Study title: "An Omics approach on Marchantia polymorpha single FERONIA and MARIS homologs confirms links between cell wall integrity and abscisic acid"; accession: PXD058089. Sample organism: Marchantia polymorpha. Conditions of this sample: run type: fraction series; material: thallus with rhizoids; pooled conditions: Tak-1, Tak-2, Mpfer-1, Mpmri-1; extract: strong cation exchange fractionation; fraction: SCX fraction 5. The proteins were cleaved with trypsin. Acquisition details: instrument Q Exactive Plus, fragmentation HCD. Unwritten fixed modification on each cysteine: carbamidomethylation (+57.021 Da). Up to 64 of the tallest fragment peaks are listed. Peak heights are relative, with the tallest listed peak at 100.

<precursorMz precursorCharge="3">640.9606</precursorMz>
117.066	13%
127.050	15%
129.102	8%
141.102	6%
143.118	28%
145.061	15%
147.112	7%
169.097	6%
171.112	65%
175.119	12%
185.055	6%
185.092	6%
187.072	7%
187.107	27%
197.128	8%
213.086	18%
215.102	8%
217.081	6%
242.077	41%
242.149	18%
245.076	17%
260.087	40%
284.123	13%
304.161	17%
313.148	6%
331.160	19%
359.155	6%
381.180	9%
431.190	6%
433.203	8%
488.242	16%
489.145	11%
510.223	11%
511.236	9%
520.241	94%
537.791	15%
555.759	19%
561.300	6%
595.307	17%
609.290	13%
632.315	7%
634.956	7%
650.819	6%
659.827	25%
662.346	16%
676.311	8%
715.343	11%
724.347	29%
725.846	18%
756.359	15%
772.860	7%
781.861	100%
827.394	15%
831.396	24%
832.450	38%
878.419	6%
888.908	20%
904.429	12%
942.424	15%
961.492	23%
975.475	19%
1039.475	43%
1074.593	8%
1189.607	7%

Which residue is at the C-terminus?
Arginine, written R.

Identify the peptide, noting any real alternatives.
  GSDVDEEDLEGLTKEER (confidence 0.99)

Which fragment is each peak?
117.07: a2
127.05: b2-H2O
145.06: b2
175.12: y1
187.07: internal EG
187.11: internal DV-CO
215.10: internal DV
217.08: internal DE-CO
242.08: b3-H2O
245.08: internal DE
260.09: b3
304.16: y2
331.16: a4
359.16: b4
433.20: y3
489.15: internal DEED
537.79: y9^2+
561.30: y4
595.31: y10^2+
634.96: p-H2O^3+
650.82: y11-H2O^2+
659.83: y11^2+
662.35: y5
715.34: y12-H2O^2+
724.35: y12^2+
772.86: y13-H2O^2+
781.86: y13^2+
831.40: y14^2+
832.45: y7
888.91: y15^2+
961.49: y8
1189.61: y10
Probable second peptide in the scan: GLAPDAFVESM[+15.9949]K, 2+, precursor 640.81. Ions: y1 147.11, b2 171.11, b3 242.15, y3 381.18, y4 510.22, y5 609.29, y6 756.36, y7 827.39, y8 942.42, y9 1039.48